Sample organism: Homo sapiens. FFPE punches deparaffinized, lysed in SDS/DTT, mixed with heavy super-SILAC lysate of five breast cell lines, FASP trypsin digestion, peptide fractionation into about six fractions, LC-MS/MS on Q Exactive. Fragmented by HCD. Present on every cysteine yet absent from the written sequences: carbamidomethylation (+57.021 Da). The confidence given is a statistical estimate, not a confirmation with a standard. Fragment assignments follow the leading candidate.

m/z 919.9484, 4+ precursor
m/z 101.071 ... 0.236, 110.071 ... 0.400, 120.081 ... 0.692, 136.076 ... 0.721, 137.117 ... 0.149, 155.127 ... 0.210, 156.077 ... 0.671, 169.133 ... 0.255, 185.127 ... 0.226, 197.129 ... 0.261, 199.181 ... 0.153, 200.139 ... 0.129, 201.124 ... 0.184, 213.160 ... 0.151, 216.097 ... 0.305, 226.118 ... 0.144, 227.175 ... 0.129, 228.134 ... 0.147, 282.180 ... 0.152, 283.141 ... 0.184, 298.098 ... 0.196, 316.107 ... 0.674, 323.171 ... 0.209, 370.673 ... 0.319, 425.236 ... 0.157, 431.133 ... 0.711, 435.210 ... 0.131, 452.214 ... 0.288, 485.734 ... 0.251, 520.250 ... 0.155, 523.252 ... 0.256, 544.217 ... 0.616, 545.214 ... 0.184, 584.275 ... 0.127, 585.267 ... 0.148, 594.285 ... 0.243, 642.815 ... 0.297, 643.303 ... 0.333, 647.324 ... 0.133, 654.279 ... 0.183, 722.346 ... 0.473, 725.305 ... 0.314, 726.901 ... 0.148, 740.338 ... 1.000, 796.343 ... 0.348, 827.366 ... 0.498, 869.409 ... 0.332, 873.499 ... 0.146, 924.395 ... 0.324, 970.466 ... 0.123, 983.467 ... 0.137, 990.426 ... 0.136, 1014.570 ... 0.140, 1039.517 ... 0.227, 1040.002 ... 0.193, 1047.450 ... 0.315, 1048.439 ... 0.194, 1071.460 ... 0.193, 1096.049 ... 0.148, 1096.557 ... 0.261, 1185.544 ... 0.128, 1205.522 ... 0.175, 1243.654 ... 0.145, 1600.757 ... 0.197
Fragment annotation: 156.08 -> y1 +H, 316.11 -> y2 +C, 431.13 -> y3 +D, 544.22 -> y4 +I, 740.34 -> y6 +PV, 370.67 -> y6 2+, 827.37 -> y7 +S, 990.43 -> y8 +Y, 1047.45 -> y9 +G, 1205.52 -> y11 +SA, 1600.76 -> y15, 869.41 -> y16 2+ +H, 1039.52 -> y19 2+ +ILN, 1096.05 -> y20 2+ +I, 654.28 -> b6, 725.31 -> b7 +A, 796.34 -> b8 +A, 924.40 -> b9 +Q, 1071.46 -> b10 +F, 298.10 -> y2-H2O, 169.13 -> int. PV-CO, 197.13 -> int. PV, 199.18 -> int. II-CO, 200.14 -> int. QV-CO, 201.12 -> int. IS, 213.16 -> int. VI, 216.10 -> int. SQ, 226.12 -> int. PQ, 227.18 -> int. II, 228.13 -> int. QV, 283.14 -> int. PGQ, 323.17 -> int. PPQ, 425.24 -> int. PVID, 452.21 -> int. PPQE, 523.25 -> int. PPQEA, 585.27 -> int. PVIDC, 594.29 -> int. PPQEAA, 101.07 -> Imm-Q, 110.07 -> Imm-H, 120.08 -> Imm-F, 136.08 -> Imm-Y, 1096.56 -> y20 2+ isotope
What it could be:
1. SDPPQEAAQFTSQVIILNHPGQISAGYSPVIDCH [near certain, 99%]
Formula: C161H246N44O53S | Calculated monoisotopic mass: 3675.7628 Da | Precursor error: +0.5 ppm | Bond coverage: 18 of 33 | From protein: Elongation factor 1-alpha 2 (EEF1A2, Q05639) | Precursor neutral mass: 3675.764 Da | Residues the ladder does not order: S1-E6, T11-V14, I16-N18, P20-I23, S24-A25, P29-V30